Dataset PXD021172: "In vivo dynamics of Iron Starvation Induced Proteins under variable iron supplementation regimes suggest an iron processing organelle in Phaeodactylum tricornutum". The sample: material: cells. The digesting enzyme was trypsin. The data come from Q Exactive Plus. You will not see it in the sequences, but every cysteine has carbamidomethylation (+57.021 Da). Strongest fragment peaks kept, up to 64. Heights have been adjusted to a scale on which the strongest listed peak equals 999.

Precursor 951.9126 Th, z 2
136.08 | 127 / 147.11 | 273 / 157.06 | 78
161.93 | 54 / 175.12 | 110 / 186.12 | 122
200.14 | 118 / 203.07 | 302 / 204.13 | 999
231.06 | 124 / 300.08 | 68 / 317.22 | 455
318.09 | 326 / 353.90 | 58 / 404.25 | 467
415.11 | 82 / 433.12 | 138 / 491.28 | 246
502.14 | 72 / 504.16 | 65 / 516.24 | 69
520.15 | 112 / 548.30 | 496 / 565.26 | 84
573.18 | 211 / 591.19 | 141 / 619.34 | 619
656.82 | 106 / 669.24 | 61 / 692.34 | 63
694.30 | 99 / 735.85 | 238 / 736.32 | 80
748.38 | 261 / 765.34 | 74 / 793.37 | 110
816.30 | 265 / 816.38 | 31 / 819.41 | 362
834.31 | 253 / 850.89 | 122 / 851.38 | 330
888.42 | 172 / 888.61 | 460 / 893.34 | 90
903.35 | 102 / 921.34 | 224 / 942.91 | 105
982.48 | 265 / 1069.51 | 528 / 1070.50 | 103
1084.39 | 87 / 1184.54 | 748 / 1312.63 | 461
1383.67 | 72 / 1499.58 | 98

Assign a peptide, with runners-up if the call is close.
SDDDSAKDSYAEAGSSLGK - 99%

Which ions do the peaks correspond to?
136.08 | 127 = immonium Y / 147.11 | 273 = y1 / 157.06 | 78 = unassigned
161.93 | 54 = unassigned / 175.12 | 110 = unassigned / 186.12 | 122 = y2-H2O
200.14 | 118 = internal-AK / 203.07 | 302 = b2 / 204.13 | 999 = y2
231.06 | 124 = internal-DD / 300.08 | 68 = b3-H2O / 317.22 | 455 = y3
318.09 | 326 = b3 / 353.90 | 58 = unassigned / 404.25 | 467 = y4
415.11 | 82 = b4-H2O / 433.12 | 138 = b4 / 491.28 | 246 = y5
502.14 | 72 = b5-H2O / 504.16 | 65 = unassigned / 516.24 | 69 = unassigned
520.15 | 112 = b5 / 548.30 | 496 = y6 / 565.26 | 84 = unassigned
573.18 | 211 = b6-H2O / 591.19 | 141 = b6 / 619.34 | 619 = y7
656.82 | 106 = y13^2 / 669.24 | 61 = unassigned / 692.34 | 63 = y14^2
694.30 | 99 = unassigned / 735.85 | 238 = y15^2 / 736.32 | 80 = unassigned
748.38 | 261 = y8 / 765.34 | 74 = unassigned / 793.37 | 110 = y16^2
816.30 | 265 = b8-H2O / 816.38 | 31 = unassigned / 819.41 | 362 = y9
834.31 | 253 = b8 / 850.89 | 122 = y17^2 / 851.38 | 330 = unassigned
888.42 | 172 = unassigned / 888.61 | 460 = unassigned / 893.34 | 90 = a9
903.35 | 102 = unassigned / 921.34 | 224 = b9 / 942.91 | 105 = p-H2O^2
982.48 | 265 = y10 / 1069.51 | 528 = y11 / 1070.50 | 103 = unassigned
1084.39 | 87 = b10 / 1184.54 | 748 = y12 / 1312.63 | 461 = y13
1383.67 | 72 = y14 / 1499.58 | 98 = b15

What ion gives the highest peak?
Peak at m/z 204.13, assigned y2: the last 2 residues (GK), charge 1+.

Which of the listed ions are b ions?
b2, b3, b4, b5, b6, b8, b9, b10 and b15.

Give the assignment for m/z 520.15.
m/z 520.15, ion b5, the first 5 residues (SDDDS), charge 1+.

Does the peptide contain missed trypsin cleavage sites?
Yes, 1; the enzyme did not cut after K7.